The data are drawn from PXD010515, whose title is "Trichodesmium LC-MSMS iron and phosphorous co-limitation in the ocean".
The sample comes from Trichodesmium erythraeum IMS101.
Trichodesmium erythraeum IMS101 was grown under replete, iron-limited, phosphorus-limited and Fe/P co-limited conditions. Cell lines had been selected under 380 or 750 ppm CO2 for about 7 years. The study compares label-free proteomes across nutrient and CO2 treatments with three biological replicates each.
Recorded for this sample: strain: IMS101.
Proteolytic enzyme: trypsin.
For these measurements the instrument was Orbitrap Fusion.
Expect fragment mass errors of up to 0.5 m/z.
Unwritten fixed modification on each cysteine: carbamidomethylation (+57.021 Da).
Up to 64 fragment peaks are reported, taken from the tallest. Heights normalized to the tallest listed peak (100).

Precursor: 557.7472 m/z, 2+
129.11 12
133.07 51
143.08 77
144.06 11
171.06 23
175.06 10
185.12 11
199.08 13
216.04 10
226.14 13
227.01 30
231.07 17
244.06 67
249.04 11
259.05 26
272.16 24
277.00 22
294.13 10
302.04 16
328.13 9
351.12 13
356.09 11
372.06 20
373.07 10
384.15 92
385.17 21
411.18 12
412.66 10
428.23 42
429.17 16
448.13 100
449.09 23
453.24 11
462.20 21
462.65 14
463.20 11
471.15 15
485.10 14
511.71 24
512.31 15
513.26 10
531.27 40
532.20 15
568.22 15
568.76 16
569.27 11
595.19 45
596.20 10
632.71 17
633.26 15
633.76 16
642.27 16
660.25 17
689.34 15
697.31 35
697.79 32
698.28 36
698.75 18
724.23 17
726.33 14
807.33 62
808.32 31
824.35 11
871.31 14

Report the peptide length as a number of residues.
The peptide is 9 residues long.

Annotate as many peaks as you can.
448.13 y4+ | 244.06 b2+ | 595.19 y5+ | 227.01 b2-NH3+ | 449.09 y4+ isotope | 724.23 y6+ | 871.31 y7+ | 351.12 y3+ | 226.14 b2-H2O+ | 129.11 y1-H2O+ | 216.04 a2+ | 596.20 y5+ isotope | 294.13 y2+

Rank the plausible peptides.
DQFEFPGM[+15.9949]K [0.99]

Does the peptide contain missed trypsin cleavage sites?
The peptide contains none.

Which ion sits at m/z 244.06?
That peak, m/z 244.06, is b2+: the first 2 residues (DQ), charge 1+.

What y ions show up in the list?
y2, y3, y4, y5, y6 and y7.